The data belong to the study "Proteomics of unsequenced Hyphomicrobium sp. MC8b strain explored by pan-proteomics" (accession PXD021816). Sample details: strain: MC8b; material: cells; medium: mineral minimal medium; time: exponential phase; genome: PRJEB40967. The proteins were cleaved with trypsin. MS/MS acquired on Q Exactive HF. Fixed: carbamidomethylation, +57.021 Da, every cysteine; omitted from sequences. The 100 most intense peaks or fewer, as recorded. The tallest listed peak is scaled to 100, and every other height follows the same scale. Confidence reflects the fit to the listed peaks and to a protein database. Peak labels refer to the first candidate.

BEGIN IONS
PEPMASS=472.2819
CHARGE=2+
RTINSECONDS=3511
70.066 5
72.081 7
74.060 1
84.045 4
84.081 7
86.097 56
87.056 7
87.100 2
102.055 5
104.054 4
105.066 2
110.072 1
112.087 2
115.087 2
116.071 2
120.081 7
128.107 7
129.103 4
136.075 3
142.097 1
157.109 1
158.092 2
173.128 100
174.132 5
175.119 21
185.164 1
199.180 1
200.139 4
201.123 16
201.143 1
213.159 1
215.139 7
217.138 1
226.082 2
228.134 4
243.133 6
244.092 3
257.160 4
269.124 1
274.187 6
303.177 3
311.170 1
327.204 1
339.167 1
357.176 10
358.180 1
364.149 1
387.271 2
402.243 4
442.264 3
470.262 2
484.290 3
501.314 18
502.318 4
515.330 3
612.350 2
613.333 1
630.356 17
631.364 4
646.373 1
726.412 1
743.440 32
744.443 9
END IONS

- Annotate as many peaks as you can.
  175.12  y1
274.19  y2
387.27  y3
501.31  y4
630.36  y5
743.44  y6
201.12  b2
157.11  y1-H2O
158.09  y1-NH3
257.16  y2-NH3
484.29  y4-NH3
612.35  y5-H2O
613.33  y5-NH3
726.41  y6-NH3
173.13  a2
185.16  int. IV-CO
200.14  int. NI-CO
213.16  int. IV
215.14  int. LE-CO
226.08  int. EN-H2O
228.13  int. NI
243.13  int. LE
244.09  int. EN
327.20  int. NIV
339.17  int. LEN-H2O
357.18  int. LEN
470.26  int. ILEN
72.08  imm. V
84.05  imm. E-H2O
86.10  imm. L/I
87.06  imm. N
102.06  imm. E
112.09  imm. R-NH3
87.10  imm. L/I M+1
174.13  a2 M+1
201.14  int. NI-CO M+1
358.18  int. LEN M+1
502.32  y4 M+1
631.36  y5 M+1
744.44  y6 M+1

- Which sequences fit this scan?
  SILENIVR, 99%

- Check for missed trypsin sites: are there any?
  There are none.